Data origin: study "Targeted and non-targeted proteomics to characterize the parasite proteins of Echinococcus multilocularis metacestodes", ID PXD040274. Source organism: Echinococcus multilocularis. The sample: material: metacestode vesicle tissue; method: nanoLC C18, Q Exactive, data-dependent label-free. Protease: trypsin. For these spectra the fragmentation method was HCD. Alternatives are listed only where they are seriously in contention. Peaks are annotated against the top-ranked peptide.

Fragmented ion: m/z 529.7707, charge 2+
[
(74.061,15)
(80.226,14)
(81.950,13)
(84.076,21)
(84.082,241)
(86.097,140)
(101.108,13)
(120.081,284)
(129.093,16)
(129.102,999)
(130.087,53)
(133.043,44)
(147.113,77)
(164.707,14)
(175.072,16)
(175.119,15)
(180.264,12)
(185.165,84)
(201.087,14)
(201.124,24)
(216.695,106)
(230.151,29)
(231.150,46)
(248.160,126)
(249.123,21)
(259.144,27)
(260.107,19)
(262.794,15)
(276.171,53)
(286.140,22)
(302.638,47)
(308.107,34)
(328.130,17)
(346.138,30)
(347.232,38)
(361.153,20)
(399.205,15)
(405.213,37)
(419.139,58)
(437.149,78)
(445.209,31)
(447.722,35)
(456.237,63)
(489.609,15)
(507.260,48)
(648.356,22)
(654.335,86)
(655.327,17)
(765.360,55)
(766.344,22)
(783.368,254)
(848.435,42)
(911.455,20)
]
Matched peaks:
147.11,y(1) +K
248.16,y(2) +T
347.23,y(3) +V
507.26,y(4) +C(+57.02)
654.34,y(5) +F
783.37,y(6) +E
911.46,y(7) +K
456.24,y(7)++
276.17,b(2) +FK
405.21,b(3) +E
129.10,y(1)-H2O
130.09,y(1)-NH3
230.15,y(2)-H2O
765.36,y(6)-H2O
766.34,y(6)-NH3
447.72,y(7)-NH3++
259.14,b(2)-NH3
361.15,internal C(+57.02)VT
419.14,internal EFC(+57.02)-H2O
437.15,internal EFC(+57.02)
74.06,Imm-T
84.08,Imm-K-NH3
101.11,Imm-K
120.08,Imm-F
133.04,Imm-C(cam)
Candidates:
1. FKEFC(+57.02)VTK, probability 99%
Molecular formula: C49H75N11O13S | Calculated monoisotopic mass: 1057.5267 Da | Bond coverage: 7 of 7 | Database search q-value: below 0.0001